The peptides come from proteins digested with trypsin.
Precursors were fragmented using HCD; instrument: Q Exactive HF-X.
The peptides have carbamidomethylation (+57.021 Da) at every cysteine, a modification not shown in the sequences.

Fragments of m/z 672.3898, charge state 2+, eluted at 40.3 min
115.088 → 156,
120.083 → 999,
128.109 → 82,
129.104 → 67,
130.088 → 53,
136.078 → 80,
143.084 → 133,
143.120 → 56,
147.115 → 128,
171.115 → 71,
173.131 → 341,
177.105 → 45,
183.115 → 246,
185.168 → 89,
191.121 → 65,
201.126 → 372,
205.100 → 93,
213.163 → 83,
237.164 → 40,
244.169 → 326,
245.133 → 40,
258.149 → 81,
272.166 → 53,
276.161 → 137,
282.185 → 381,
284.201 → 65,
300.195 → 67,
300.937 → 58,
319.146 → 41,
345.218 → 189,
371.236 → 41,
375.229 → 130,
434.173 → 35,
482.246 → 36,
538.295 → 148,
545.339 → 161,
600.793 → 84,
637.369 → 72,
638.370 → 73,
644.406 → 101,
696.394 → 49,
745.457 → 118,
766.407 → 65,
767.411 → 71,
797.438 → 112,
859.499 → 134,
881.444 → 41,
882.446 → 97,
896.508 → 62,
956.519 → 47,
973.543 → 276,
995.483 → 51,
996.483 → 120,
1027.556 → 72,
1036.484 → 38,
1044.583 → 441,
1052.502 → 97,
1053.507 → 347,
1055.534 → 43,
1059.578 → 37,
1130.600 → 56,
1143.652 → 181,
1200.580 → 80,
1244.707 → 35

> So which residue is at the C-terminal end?
Lysine, symbol K.

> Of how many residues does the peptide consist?
Length: 13 residues.

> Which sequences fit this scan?
  VTVANNTVSLTPK 99%

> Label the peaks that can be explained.
y1-18 129.104
y1-17 130.088
int(VA-28) 143.120
y1 147.115
int(VA) 171.115
a2 173.131
b2-18 183.115
b2 201.126
y2 244.169
int(TVA) 272.166
b3-18 282.185
b3 300.195
y3 345.218
b4 371.236
y5 545.339
y6 644.406
y7 745.457
y8 859.499
y9-17 956.519
y9 973.543
y10-17 1027.556
y10 1044.583
y11 1143.652
y12 1244.707
Probable second peptide in the scan: AAFGNDEVYVEK, charge 2, m/z 671.33; its peaks: b2 143.084, y2 276.161, y3 375.229, y4 538.295, y5 637.369, y6 766.407, y7 881.444, y8 995.483, y9 1052.502